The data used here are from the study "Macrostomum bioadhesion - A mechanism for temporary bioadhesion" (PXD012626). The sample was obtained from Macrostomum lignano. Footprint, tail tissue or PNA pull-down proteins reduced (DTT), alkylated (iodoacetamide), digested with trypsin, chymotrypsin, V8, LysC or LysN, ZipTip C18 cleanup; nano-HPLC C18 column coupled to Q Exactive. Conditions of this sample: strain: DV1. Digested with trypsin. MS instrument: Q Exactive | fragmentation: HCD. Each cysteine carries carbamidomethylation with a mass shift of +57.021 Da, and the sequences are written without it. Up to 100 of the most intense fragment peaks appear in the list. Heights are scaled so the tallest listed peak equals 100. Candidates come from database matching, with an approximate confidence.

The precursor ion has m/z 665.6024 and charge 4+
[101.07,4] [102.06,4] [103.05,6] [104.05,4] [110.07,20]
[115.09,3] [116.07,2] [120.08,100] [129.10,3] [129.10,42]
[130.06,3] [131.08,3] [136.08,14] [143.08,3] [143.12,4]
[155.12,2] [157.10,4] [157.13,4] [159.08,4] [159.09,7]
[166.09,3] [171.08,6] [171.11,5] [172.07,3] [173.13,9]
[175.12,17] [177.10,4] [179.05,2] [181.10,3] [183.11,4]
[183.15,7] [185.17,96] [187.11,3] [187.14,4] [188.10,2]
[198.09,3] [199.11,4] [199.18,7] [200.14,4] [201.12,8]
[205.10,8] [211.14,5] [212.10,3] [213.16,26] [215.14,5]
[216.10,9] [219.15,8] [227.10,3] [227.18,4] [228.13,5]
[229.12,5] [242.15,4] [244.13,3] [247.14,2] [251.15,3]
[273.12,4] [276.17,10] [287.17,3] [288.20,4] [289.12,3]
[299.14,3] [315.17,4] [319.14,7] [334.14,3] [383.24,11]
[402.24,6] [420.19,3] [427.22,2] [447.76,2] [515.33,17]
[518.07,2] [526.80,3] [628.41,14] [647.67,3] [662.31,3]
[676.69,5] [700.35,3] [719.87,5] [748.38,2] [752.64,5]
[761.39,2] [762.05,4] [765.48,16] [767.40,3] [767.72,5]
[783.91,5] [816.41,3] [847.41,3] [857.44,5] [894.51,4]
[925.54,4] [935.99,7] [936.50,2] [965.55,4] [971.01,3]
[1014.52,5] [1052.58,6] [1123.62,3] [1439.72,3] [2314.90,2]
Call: LVFGNTSAGVFKEDAASAEHLLNIR 0.99
Mass error: +1.5 ppm
Intensity explained: 74%
Bond coverage: 18 of 24
Order taken from the database: L1-V2, N5-T6, A8-V10, E13-A15
Ions assigned: 102.06 is imm(E), 110.07 is imm(H), 115.09 is internal-AA-CO, 120.08 is imm(F), 129.10 is internal-GV-CO, 131.08 is internal-SA-CO, 143.08 is internal-AA, 157.10 is internal-GV, 159.08 is internal-SA, 172.07 is internal-GN, 175.12 is y1, 177.10 is internal-FG-CO, 185.17 is a2, 188.10 is internal-NT-CO, 198.09 is internal-NT-H2O, 199.18 is internal-LL-CO, 200.14 is internal-LN-CO, 205.10 is internal-FG, 213.16 is b2, 216.10 is internal-NT, 219.15 is internal-VF-CO, 227.18 is internal-LL, 228.13 is internal-LN, 247.14 is internal-VF, 251.15 is internal-HL, 273.12 is internal-GNT, 276.17 is internal-FK, 288.20 is y2, 315.17 is internal-SAGV, 319.14 is internal-FGN, 383.24 is y6++, 402.24 is y3, 420.19 is internal-FGNT, 447.76 is y7++, 515.33 is y4, 526.80 is y9++, 628.41 is y5, 647.67 is y18+++, 676.69 is y19+++, 719.87 is y13++, 748.38 is y21+++, 765.48 is y6, 767.40 is y22+++, 767.72 is y22+++ 13C, 783.91 is y14++, 816.41 is y23+++, 857.44 is y15++, 894.51 is y7, 965.55 is y8, 971.01 is y18++, 1014.52 is y19++, 1052.58 is y9, 1123.62 is y10